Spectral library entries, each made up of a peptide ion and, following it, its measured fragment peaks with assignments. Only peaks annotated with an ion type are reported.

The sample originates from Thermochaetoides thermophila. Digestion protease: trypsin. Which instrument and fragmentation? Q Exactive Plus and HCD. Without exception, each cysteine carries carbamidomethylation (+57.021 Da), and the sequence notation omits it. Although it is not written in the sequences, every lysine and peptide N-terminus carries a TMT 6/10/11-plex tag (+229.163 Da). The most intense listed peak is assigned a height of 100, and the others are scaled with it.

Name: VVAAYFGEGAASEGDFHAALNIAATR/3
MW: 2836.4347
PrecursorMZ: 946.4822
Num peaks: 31
110.071 28 immonium H
120.080 29 immonium F
136.075 14 immonium Y
175.118 17 y1
230.170 32 intact tag
244.093 10 internal GEG
301.243 10 a1
329.238 22 b1
418.239 14 y4
428.306 19 b2
499.343 22 b3
519.294 23 y10^2
570.380 45 b4
645.366 23 y6
733.443 79 b5
758.449 27 y7
786.889 12 y15^2
829.488 69 y8
880.512 46 b6
900.524 100 y9
937.538 23 b7
940.475 11 precursor-H2O^3
969.462 19 b17^2
1037.584 36 y10
1066.573 23 b8
1123.595 15 b9
1184.656 16 y11
1194.631 20 b10
1265.670 16 b11
1356.699 27 y13
1572.766 13 y15
P(correct): 99%

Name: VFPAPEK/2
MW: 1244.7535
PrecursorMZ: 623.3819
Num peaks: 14
230.170 77 intact tag
301.243 33 a1
329.237 72 b1
376.275 39 y1
448.311 12 a2
459.267 6 y6^2
476.306 63 b2
602.370 72 y3
616.400 6 a4
644.396 16 b4
673.407 18 y4
770.460 100 y5
870.489 6 b6
917.527 56 y6
P(correct): 99%